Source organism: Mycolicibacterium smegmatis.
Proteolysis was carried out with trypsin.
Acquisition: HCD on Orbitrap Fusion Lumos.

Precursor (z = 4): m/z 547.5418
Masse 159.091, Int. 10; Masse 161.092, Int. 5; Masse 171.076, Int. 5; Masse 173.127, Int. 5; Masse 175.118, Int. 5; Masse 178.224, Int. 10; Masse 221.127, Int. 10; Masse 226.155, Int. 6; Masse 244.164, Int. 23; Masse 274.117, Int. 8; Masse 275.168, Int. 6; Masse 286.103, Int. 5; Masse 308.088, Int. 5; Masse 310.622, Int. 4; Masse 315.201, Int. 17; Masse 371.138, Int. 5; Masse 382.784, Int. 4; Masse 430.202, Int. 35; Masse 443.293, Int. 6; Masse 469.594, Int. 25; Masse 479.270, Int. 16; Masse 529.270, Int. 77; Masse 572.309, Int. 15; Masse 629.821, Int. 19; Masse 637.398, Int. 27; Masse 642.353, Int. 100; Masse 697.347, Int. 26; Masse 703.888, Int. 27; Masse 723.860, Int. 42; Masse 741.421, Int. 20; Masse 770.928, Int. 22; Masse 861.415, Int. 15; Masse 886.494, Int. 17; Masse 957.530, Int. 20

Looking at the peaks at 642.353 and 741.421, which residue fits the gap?
The observed gap, 99.068, agrees with the residue mass of valine (V), 99.068.

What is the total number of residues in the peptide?
The peptide is 20 residues long.

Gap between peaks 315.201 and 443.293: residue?
Peak-to-peak difference 128.092; matches lysine (K), residue mass 128.095.

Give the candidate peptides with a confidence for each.
ARSDVLVSTDWAESNLKAPK
How sure: 0.99
Other possibilities: -

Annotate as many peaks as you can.
159.091 Imm-W, 226.155 y2-H2O, 244.164 y2, 315.201 y3, 430.202 b4, 443.293 y4, 479.270 y9++, 529.270 b5, 572.309 y10++, 629.821 y11++, 642.353 b6, 723.860 y13++, 741.421 b7, 886.494 y8, 957.530 y9

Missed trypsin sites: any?
2, on the C-terminal side of R2 and K17.